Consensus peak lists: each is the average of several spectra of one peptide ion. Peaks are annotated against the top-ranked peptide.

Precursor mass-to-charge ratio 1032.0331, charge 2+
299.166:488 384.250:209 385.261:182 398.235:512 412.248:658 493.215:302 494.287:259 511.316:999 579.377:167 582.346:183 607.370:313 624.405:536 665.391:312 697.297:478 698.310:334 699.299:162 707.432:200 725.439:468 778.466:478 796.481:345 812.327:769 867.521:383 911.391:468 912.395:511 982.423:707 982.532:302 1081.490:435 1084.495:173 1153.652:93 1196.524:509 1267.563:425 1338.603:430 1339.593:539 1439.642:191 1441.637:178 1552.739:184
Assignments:
- 511.316: b5
- 812.327: y7
- 982.423: y9
- 412.248: b4
- 1339.593: y13 isotope
- 624.405: b6
- 912.395: y8 isotope
- 1196.524: y11
- 299.166: b3
- 697.297: y6
- 778.466: b8-H2O
- 725.439: b7
- 911.391: y8
- 1081.490: y10
- 1338.603: y13
- 1267.563: y12
- 867.521: b9
- 796.481: b8
- 698.310: y6 isotope
- 607.370: b6-NH3
- 493.215: y4
- 982.532: b10
- 494.287: b5-NH3
- 384.250: a4
- 707.432: b7-H2O
- 1439.642: y14
- 1552.739: y15
Match: AINLVLTAADVAVDGFC(cam)ASR
Confidence in the match: almost certain, 99%
Other candidates: none in contention
Modifications: carbamidomethylation on C17; Theoretical neutral mass: 2062.0517 Da; Bond coverage: 13 of 19

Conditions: Sample source (organism): Zea mays. The fragments were produced by CID.